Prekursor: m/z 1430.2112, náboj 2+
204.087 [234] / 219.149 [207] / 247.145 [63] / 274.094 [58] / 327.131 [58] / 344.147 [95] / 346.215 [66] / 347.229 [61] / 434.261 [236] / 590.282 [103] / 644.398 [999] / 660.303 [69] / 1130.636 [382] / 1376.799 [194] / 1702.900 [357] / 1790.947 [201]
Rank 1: FVVEDYDTTSPNDFVGQSTLPLSSLK
Chance of being right: 90%
Elemental formula: C128H195N29O45 | Intensity explained: 78% | Backbone bonds with an ion: 8 of 25 | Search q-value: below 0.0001 | Taxon: Mus musculus | Precursor neutral mass: 2858.408 Da
Explained peaks:
644.398,y6
1130.636,y11
1702.900,y16
434.261,y4
219.149,a2
590.282,b5
344.147,internal VED
346.215,b3
247.145,b2
347.229,y3
327.131,internal PND

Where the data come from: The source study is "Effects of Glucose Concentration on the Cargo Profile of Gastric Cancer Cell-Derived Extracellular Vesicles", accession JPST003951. Origin (species): Mus musculus. Sample details: strain: GAN-KP gastric cancer cells; material: extracellular vesicles from conditioned medium. The sample was digested using trypsin. Instrument of acquisition: Q Exactive.